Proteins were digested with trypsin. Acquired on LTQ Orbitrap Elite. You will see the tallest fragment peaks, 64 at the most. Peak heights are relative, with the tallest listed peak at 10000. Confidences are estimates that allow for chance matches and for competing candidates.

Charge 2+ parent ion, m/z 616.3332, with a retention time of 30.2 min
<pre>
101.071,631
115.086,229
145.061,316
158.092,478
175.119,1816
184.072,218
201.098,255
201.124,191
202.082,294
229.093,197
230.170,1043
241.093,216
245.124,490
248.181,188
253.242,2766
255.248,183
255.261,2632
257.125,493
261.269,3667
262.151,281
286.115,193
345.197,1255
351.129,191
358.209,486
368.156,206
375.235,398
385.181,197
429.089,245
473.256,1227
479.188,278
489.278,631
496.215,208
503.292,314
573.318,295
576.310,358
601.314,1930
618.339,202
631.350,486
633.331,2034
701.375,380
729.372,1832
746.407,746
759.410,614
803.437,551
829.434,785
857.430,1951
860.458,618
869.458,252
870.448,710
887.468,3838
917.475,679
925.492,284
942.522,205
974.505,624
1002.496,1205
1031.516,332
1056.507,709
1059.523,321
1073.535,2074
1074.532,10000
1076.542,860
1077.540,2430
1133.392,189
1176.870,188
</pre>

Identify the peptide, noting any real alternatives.
(tmt)-DQQQQLSR 99%

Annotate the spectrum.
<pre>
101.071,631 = immonium Q
115.086,229 = unknown
145.061,316 = unknown
158.092,478 = y1-NH3
175.119,1816 = y1
184.072,218 = unknown
201.098,255 = unknown
201.124,191 = unknown
202.082,294 = unknown
229.093,197 = unknown
230.170,1043 = cleaved tag
241.093,216 = unknown
245.124,490 = y2-NH3
248.181,188 = unknown
253.242,2766 = unknown
255.248,183 = unknown
255.261,2632 = unknown
257.125,493 = unknown
261.269,3667 = unknown
262.151,281 = y2
286.115,193 = unknown
345.197,1255 = b1
351.129,191 = unknown
358.209,486 = y3-NH3
368.156,206 = unknown
375.235,398 = y3
385.181,197 = internal-QQQ
429.089,245 = unknown
473.256,1227 = b2
479.188,278 = unknown
489.278,631 = unknown
496.215,208 = unknown
503.292,314 = y4
573.318,295 = a3
576.310,358 = unknown
601.314,1930 = b3
618.339,202 = unknown
631.350,486 = y5
633.331,2034 = unknown
701.375,380 = a4
729.372,1832 = b4
746.407,746 = unknown
759.410,614 = y6
803.437,551 = unknown
829.434,785 = a5
857.430,1951 = b5
860.458,618 = unknown
869.458,252 = y7-H2O
870.448,710 = y7-NH3
887.468,3838 = y7
917.475,679 = unknown
925.492,284 = unknown
942.522,205 = unknown
974.505,624 = unknown
1002.496,1205 = unknown
1031.516,332 = unknown
1056.507,709 = unknown
1059.523,321 = unknown
1073.535,2074 = unknown
1074.532,10000 = unknown
1076.542,860 = unknown
1077.540,2430 = unknown
1133.392,189 = unknown
1176.870,188 = unknown
</pre>

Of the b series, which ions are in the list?
b1, b2, b3, b4 and b5.

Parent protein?
Golgi apparatus protein 1 (MGAL_10B091160, A0A8B6HK72), residues 607 to 614.